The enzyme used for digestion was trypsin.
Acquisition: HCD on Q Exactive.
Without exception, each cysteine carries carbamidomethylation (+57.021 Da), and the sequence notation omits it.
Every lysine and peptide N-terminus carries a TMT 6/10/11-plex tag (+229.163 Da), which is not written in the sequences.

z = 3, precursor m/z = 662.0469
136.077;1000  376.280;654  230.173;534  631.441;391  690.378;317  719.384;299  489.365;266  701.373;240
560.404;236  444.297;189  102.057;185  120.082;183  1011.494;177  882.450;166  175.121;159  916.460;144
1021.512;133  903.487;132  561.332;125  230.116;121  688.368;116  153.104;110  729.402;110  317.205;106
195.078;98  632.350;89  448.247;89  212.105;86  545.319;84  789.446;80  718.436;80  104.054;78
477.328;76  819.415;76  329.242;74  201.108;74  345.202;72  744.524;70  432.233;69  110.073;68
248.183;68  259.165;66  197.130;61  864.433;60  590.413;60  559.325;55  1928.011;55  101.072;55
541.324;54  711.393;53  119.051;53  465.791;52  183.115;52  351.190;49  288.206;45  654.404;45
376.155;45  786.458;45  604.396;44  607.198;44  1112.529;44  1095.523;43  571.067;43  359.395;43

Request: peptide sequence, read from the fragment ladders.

The precursor m/z of 662.0469 at charge 3+ translates to a neutral mass of 1983.119 Da.

y series, reading in from the C-terminus, initial value water plus a proton (19.018):
y1 376.280: +357.262 = K(+229.16)
y2 489.365: +113.085 = L/I
y3 560.404: +71.039 = A
y4 631.441: +71.037 = A
y5 744.524: +113.083 = L/I
From the end of the y ladder to the whole peptide (MH+): 1239.60 = a stretch that the mass alone does not identify

The b series is read from the N-terminus and starts from a proton (1.007):
b1 345.202: +344.195 = D with the terminal +229.16
b2 432.233: +87.031 = S
b3 545.319: +113.086 = L/I
b4 632.350: +87.031 = S
b5 719.384: +87.034 = S
b6 882.450: +163.066 = Y
b7 1011.494: +129.044 = E

Given the precursor mass, the b ion at 1011.494 and the y ion at 744.524 break bonds that are 229.12 apart: possibly Q + T

Sequence with mass gaps: DSLSSYE<229.12>LAALK. Each L may be isoleucine.

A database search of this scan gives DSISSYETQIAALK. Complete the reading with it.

TQ accounts for the 229.12 gap (calc. 229.106).
Peptide mass: 1983.093 Da (calculated).

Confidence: almost certain
Peak annotations:
101.072 → immonium Q
102.057 → immonium E
136.077 → immonium Y
212.105 → int(TQ-H2O)
230.116 → int(TQ)
230.173 → whole tag
317.205 → a1+
345.202 → b1+
376.280 → y1+
432.233 → b2+
489.365 → y2+
545.319 → b3+
560.404 → y3+
631.441 → y4+
632.350 → b4+
701.373 → b5-H2O+
719.384 → b5+
744.524 → y5+
864.433 → b6-H2O+
882.450 → b6+
1011.494 → b7+